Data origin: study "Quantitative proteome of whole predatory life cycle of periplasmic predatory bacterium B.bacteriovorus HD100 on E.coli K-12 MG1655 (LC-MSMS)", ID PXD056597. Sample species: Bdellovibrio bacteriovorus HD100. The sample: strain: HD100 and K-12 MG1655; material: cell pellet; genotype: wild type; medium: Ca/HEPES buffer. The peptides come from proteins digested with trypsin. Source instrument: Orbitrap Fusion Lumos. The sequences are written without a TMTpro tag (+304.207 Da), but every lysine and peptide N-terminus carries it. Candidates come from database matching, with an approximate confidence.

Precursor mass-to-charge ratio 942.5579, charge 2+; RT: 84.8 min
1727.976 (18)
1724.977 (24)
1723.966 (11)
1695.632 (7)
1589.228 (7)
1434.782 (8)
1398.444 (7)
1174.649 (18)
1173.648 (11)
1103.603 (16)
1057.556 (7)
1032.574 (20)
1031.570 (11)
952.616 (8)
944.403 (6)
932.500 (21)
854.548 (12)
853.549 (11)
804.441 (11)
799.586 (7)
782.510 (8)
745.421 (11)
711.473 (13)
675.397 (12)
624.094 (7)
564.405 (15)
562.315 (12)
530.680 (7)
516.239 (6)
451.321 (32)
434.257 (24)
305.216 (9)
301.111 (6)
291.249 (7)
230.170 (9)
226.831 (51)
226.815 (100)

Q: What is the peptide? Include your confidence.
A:
- EQIEQVAAFLK	99%

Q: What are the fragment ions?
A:
* 305.216 = whole tag
* 434.257 = b1
* 451.321 = y1
* 562.315 = b2
* 564.405 = y2
* 675.397 = b3
* 711.473 = y3
* 782.510 = y4
* 804.441 = b4
* 853.549 = y5
* 854.548 = y5 iso1
* 932.500 = b5
* 952.616 = y6
* 1031.570 = b6
* 1173.648 = b8

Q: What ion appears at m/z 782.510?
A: m/z 782.510 = y4; the last 4 residues (AFLK), charge 1+.

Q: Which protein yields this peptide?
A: Endonuclease/exonuclease/phosphatase domain-containing protein (Bd3586, Q6MHG0), residues 178 to 188.